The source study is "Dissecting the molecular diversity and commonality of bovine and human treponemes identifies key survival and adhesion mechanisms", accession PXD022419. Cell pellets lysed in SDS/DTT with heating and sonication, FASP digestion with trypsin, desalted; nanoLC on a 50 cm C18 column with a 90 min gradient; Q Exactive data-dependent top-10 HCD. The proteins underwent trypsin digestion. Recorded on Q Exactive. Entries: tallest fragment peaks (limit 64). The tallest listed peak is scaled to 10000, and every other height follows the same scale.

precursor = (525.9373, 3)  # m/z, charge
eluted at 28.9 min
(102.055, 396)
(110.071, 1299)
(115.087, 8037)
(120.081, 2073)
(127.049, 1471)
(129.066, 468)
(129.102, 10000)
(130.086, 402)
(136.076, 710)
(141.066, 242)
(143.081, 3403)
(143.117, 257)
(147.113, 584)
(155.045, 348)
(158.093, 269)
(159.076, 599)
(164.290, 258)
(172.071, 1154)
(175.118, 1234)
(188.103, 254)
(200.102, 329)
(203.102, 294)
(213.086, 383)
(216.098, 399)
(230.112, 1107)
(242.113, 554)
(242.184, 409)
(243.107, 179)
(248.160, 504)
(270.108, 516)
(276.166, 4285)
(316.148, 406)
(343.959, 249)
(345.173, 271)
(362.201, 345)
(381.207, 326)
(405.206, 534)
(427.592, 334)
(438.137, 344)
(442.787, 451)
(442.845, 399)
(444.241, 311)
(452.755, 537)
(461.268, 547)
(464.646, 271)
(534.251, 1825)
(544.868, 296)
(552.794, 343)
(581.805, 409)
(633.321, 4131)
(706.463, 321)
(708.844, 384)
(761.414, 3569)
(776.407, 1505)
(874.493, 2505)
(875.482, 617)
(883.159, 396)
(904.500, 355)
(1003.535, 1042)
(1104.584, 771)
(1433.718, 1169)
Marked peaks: 102.055 is Imm-E, 115.087 is a2, 129.066 is internal AG, 141.066 is internal TG-H2O, 143.081 is b2, 158.093 is y1-NH3, 159.076 is internal TG, 172.071 is internal GN, 175.118 is y1, 188.103 is internal NT-CO, 200.102 is b3, 216.098 is internal NT, 242.184 is internal LK, 243.107 is internal AGN, 276.166 is y2, 381.207 is y6^2, 405.206 is y3, 534.251 is y4, 552.794 is y9^2, 633.321 is y5, 708.844 is y13-NH3^2, 761.414 is y6, 874.493 is y7, 1003.535 is y8, 1104.584 is y9, 1433.718 is y13
Hits:
* AAGNTGTELKVEETR (0.99)
Chemical formula: C64H110N20O26 | Calculated mass: 1574.7900 Da | Precursor mass error: +0.0 ppm | Measured neutral mass: 1574.790 Da | Order not fixed by the main ion series: N4-G6